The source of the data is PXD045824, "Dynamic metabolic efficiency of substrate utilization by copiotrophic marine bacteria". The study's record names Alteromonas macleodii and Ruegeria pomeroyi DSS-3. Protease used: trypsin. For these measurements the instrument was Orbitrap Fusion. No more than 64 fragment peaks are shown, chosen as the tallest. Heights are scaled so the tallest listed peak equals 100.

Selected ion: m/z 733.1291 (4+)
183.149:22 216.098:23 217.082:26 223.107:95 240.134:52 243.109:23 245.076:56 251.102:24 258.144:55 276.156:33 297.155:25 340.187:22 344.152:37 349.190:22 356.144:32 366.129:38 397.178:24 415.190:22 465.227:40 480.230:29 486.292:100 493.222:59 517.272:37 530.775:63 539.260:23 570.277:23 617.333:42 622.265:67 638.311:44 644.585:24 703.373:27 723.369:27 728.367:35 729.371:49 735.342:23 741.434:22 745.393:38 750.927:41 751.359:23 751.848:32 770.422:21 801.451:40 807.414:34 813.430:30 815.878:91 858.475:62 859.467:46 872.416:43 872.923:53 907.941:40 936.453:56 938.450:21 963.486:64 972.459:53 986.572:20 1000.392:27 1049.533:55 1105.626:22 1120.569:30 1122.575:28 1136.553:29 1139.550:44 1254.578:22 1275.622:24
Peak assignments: {"276.156": "y2", "486.292": "y4", "617.333": "y5", "745.393": "y6", "858.475": "y7", "986.572": "y8", "493.222": "b4", "622.265": "b5", "735.342": "b6", "539.260": "b9^2+", "1275.622": "b11", "638.311": "b11^2+", "751.359": "b13^2+", "815.878": "b14^2+", "872.416": "b15^2+", "907.941": "b16^2+", "972.459": "b17^2+", "258.144": "y2-H2O", "728.367": "y6-NH3", "465.227": "a4", "340.187": "internal-PLE", "356.144": "internal-PEE", "872.923": "b15^2+ iso1"}
Top hit: (-17.03)-QMLHEIGREPTPEELAEKLQMPLEK [0.90]
Mods: cyclisation to pyroglutamate on the N-terminus
Mass error: +5.0 ppm
Explained intensity: 42%
Cleavages seen: 15 of 24
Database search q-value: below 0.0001
Protein: RNA polymerase sigma factor RpoD (rpoD, Q5LSL7)
Protein positions: 516-540
Protein's organism: Ruegeria pomeroyi
Observed mass: 2928.487 Da
Order not shown by the fragments: Q1-H4, G7-E9, P10-T11, P12-E13, P22-L23, E24-K25